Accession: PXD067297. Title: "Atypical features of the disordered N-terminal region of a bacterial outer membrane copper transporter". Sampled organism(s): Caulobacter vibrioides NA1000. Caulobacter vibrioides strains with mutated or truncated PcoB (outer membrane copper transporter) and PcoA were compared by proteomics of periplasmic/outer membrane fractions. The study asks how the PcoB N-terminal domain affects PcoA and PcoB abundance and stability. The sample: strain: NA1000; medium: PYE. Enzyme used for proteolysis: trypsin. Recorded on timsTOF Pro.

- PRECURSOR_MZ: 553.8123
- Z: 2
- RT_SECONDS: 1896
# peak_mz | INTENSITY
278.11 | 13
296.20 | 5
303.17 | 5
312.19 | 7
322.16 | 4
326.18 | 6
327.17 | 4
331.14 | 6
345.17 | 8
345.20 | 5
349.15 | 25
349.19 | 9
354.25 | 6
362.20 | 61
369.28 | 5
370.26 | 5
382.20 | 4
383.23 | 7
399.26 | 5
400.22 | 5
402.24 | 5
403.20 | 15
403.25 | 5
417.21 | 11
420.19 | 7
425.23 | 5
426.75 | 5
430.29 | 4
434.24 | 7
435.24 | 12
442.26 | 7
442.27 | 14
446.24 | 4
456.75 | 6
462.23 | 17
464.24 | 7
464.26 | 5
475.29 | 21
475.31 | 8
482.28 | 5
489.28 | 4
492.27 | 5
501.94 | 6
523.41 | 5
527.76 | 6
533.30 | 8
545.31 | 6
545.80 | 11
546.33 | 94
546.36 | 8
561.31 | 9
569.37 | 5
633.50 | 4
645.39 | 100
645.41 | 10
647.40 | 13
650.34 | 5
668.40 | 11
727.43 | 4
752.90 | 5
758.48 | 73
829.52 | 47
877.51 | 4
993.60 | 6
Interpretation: GGYALVAITNK
How sure: moderate
Runners-up: GGYALVALTNK - very weak
The I/L forms fit the peaks equally well.
Measured neutral mass: 1105.610 Da
Assigned peaks for the first candidate: 362.20: y3+ +TNK | 475.29: y4+ +I | 546.33: y5+ +A | 645.39: y6+ +V | 758.48: y7+ +L | 829.52: y8+ +A | 278.11: b3+ +GGY | 349.15: b4+ +A | 462.23: b5+ +L | 561.31: b6+ +V | 345.17: y3-NH3+ | 331.14: b4-H2O+ | 545.31: parent-NH3++ | 400.22: internal AITN